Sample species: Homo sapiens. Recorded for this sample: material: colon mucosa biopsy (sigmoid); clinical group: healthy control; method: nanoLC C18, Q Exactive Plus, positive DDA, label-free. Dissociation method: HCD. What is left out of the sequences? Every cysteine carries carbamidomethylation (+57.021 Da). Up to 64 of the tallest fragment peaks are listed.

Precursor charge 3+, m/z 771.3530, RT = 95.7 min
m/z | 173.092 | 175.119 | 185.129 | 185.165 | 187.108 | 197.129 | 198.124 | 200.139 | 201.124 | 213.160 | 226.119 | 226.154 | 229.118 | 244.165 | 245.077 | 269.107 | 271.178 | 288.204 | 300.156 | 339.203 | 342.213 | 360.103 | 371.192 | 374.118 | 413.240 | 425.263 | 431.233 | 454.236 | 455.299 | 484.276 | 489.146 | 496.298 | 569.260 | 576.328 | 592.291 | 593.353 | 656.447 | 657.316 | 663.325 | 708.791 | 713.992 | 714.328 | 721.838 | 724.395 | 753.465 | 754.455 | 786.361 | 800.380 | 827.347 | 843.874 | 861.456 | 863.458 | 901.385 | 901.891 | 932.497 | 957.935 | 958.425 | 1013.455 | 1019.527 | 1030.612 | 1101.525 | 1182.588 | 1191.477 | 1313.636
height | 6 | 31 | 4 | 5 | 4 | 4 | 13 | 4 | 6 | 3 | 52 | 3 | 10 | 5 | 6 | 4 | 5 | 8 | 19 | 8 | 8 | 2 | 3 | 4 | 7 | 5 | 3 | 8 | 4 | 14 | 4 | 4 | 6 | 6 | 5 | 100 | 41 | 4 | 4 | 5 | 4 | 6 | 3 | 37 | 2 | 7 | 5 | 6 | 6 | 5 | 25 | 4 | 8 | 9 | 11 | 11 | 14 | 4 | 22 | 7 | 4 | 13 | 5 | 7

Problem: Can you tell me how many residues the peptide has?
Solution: It contains 20 residues.

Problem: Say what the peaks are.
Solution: 175.119 = y1; 288.204 = y2; 425.263 = y3; 496.298 = y4; 593.353 = y5; 724.395 = y6; 861.456 = y7; 431.233 = y7^2; 932.497 = y8; 1019.527 = y9; 1182.588 = y10; 1313.636 = y11; 657.316 = y11^2; 721.838 = y12^2; 786.361 = y13^2; 843.874 = y14^2; 901.385 = y15^2; 957.935 = y16^2; 713.992 = y18^3; 173.092 = b2; 271.178 = y2-NH3; 576.328 = y5-NH3; 1013.455 = y17-NH3^2; 198.124 = internal-PQ-CO; 201.124 = internal-LD-CO; 226.119 = internal-PQ; 229.118 = internal-LD; 245.077 = internal-DE; 269.107 = internal-HM; 339.203 = internal-PQL; 360.103 = internal-DDE; 374.118 = internal-DEE; 489.146 = internal-DDEE; 569.260 = internal-PQLDD; 714.328 = y18^3 13C; 901.891 = y15^2 13C

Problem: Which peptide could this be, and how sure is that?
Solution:
#1 TAPQLDDEEMYSAHMPAHLR	99%